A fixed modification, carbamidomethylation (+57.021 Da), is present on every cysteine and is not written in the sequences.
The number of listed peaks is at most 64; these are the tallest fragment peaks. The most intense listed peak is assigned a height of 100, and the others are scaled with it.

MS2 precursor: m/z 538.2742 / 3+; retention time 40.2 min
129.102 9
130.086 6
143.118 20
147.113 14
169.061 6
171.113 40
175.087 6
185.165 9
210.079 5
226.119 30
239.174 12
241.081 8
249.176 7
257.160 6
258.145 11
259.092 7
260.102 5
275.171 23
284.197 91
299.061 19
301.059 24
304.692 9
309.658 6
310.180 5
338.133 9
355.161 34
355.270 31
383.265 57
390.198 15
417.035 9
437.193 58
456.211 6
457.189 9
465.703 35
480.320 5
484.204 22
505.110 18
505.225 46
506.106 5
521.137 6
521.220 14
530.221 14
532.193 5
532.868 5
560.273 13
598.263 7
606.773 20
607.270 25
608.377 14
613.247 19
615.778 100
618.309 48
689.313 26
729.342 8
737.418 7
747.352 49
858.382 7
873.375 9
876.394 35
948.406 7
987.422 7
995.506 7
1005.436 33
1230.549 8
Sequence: VALVPQEEELDDQK
Certainty: 99%
Modified residues: none | Calculated monoisotopic mass: 1611.7992 Da | Matched intensity: 71% | Backbone bonds with an ion: 12 of 13 | Taxon: Homo sapiens
Annotated peaks: 615.778 is y10++; 284.197 is b3; 383.265 is b4; 747.352 is y6; 618.309 is y5; 505.225 is y4; 171.113 is b2; 876.394 is y7; 355.161 is internal PQE; 1005.436 is y8; 355.270 is a4; 226.119 is internal PQ; 607.270 is y10-NH3++; 275.171 is y2; 484.204 is internal PQEE; 143.118 is a2; 606.773 is y10-H2O++; 613.247 is internal PQEEE; 390.198 is y3; 147.113 is y1; 608.377 is b6; 258.145 is y2-NH3; 129.102 is y1-H2O; 241.081 is internal EE-H2O; 729.342 is y6-H2O; 1230.549 is y10; 987.422 is y8-H2O; 737.418 is b7; 858.382 is y7-H2O; 259.092 is internal EE; 995.506 is b9; 309.658 is y5++; 257.160 is y2-H2O; 130.086 is y1-NH3; 480.320 is b5

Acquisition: Sample from Homo sapiens. Peptide fragmentation: HCD.